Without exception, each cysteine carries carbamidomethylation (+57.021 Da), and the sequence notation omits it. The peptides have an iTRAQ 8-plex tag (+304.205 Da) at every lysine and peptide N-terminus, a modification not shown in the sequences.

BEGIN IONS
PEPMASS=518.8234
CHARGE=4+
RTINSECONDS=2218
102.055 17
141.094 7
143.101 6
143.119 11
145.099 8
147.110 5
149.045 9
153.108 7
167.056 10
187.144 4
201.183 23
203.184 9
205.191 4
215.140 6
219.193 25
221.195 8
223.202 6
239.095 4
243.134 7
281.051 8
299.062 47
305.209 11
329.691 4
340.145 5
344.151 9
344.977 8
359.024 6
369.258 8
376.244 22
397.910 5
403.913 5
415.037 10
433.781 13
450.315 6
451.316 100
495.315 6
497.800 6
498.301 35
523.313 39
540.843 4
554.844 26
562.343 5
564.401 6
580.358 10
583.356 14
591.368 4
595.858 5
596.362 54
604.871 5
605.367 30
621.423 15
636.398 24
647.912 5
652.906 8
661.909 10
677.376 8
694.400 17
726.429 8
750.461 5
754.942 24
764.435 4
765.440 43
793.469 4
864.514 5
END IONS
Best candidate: KEELTLEGIK (prob. 0.99)
Modified residues: only the fixed ones
Molecular formula: C72[13C]21H162N21[15N]3O27
Theoretical neutral mass: 2071.2657 Da
Precursor neutral mass: 2071.264 Da
Fragment annotation: {"102.055": "immonium E", "305.209": "tag ion", "369.258": "b1++", "433.781": "b2++", "451.316": "y1", "498.301": "b3++", "554.844": "b4++", "564.401": "y2", "596.362": "b5-H2O++", "605.367": "b5++", "621.423": "y3", "652.906": "b6-H2O++", "661.909": "b6++", "726.429": "b7++", "750.461": "y4", "754.942": "b8++"}

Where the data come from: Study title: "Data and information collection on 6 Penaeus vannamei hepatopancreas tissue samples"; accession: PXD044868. Sampled organism(s): Penaeus vannamei. Sample details: material: hepatopancreas; treatment: white spot syndrome virus infection; time: 12 h post infection. Cleavage enzyme: trypsin. The measurements were made on Q Exactive HF.